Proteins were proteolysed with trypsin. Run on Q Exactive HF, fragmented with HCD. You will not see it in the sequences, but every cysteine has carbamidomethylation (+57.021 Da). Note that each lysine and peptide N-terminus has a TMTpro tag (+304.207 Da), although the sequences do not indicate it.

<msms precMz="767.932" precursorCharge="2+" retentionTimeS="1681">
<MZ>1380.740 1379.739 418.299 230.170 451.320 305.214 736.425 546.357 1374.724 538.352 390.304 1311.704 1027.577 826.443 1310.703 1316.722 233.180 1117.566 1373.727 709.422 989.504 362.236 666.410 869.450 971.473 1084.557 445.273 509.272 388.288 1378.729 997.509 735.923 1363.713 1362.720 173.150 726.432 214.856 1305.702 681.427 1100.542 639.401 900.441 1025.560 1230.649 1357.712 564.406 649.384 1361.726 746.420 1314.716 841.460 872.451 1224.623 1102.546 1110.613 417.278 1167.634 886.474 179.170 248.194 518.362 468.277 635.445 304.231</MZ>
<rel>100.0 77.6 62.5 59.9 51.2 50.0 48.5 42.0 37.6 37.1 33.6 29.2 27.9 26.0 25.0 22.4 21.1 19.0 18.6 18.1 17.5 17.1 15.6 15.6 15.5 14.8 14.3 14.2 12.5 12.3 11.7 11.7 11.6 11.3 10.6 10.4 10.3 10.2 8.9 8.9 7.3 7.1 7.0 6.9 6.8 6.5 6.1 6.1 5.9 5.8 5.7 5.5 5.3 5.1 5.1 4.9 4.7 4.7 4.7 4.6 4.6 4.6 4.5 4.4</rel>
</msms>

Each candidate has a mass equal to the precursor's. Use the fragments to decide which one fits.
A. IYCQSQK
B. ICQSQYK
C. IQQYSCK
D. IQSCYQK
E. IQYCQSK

E, peptide IQYCQSK. Matched b and y ions by option: 6 for A, 4 for B, 6 for C, 6 for D and 11 for E.

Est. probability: 0.99
Fragment matches:
m/z 418.299: b1
m/z 451.320: y1
m/z 305.214: tag ion
m/z 546.357: b2
m/z 538.352: y2
m/z 390.304: a1
m/z 826.443: y4
m/z 1117.566: y6
m/z 709.422: b3
m/z 989.504: y5
m/z 666.410: y3
m/z 869.450: b4
m/z 997.509: b5
m/z 681.427: a3
m/z 1100.542: y6-NH3
m/z 649.384: y3-NH3
m/z 841.460: a4
m/z 518.362: a2